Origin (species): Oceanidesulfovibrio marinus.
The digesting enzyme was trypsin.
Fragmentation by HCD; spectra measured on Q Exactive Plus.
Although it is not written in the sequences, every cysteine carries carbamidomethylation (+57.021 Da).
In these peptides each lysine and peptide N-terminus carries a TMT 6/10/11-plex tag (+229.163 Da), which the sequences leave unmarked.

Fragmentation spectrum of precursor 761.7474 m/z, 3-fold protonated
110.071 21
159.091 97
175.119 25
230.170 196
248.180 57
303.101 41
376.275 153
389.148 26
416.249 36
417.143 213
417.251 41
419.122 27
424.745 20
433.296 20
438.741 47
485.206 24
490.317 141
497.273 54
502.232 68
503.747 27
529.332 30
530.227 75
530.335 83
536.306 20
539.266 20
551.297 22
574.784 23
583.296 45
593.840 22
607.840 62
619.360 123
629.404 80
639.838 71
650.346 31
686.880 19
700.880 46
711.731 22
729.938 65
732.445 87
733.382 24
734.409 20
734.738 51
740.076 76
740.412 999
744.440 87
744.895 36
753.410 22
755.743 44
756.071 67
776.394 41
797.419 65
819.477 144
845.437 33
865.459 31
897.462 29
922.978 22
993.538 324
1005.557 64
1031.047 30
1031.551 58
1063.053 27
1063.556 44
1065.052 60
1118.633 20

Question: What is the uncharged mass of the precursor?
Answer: Multiplying (m/z − 1.00728) by 3 gives a neutral mass of 2282.220 Da.

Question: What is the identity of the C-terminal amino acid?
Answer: Residue: lysine (K).

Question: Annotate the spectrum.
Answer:
- y1, 376.275
- y2, 490.317
- y3, 619.360
- y4, 732.445
- y5, 819.477
- y6, 1005.557
- y7, 1118.633
- b5²⁺, 438.741
- b8²⁺, 583.296
- b9²⁺, 639.838
- b11²⁺, 776.394
- b13²⁺, 897.462
- b6-NH3²⁺, 503.747
- b7-NH3²⁺, 539.266
- b8-NH3²⁺, 574.784
- precursor-CH4SO³⁺, 740.412
- precursor-H2O³⁺, 755.743
- precursor-NH3³⁺, 756.071
- imm. W, 159.091
- whole tag, 230.170

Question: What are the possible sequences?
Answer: YTRPEM(ox)AALWSLENK
Probability correct: 99%

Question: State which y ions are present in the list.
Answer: y1, y2, y3, y4, y5, y6 and y7.